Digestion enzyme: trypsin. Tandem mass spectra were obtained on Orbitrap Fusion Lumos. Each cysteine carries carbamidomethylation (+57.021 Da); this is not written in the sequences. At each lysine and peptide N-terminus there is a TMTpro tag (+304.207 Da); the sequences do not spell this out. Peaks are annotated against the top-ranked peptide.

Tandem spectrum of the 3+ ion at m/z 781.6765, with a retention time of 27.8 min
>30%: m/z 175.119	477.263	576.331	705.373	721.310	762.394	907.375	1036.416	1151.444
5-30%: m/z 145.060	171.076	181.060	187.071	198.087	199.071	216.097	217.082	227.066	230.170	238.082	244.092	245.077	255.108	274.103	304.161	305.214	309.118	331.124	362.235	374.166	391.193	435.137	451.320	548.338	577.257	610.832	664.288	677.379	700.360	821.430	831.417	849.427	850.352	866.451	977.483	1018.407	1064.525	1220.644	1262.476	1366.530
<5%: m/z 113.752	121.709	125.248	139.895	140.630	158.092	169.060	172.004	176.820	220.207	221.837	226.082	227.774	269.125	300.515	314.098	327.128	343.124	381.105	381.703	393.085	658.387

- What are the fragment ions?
  * 175.12 = y1
* 304.16 = y2
* 391.19 = y3
* 577.26 = y5
* 664.29 = y6
* 721.31 = y7
* 850.35 = y8
* 907.38 = y9
* 1036.42 = y10
* 1151.44 = y11
* 1366.53 = y13
* 362.24 = b1
* 477.26 = b2
* 576.33 = b3
* 705.37 = b4
* 762.39 = b5
* 849.43 = b6
* 977.48 = b7
* 1064.53 = b8
* 158.09 = y1-NH3
* 374.17 = y3-NH3
* 1018.41 = y10-H2O
* 1262.48 = y12-NH3
* 831.42 = b6-H2O
* 548.34 = a3
* 677.38 = a4
* 821.43 = a6
* 145.06 = int GS
* 169.06 = int EG-H2O
* 187.07 = int EG
* 198.09 = int SQ-H2O
* 199.07 = int ES-H2O
* 216.10 = int SQ
* 217.08 = int ES
* 227.07 = int DE-H2O
* 244.09 = int QD
* 245.08 = int DE
* 274.10 = int EGS
* 331.12 = int SQD
* 305.21 = intact tag

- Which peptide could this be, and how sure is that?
  GDVEGSQSQDEGEGSGESER
Confidence: high

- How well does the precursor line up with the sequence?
  Theoretical m/z 781.6762; mass error +0.4 ppm.

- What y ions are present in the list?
  y1, y2, y3, y5, y6, y7, y8, y9, y10, y11 and y13.

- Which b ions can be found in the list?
  b1, b2, b3, b4, b5, b6, b7 and b8.

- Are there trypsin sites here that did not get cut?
  No missed cleavages.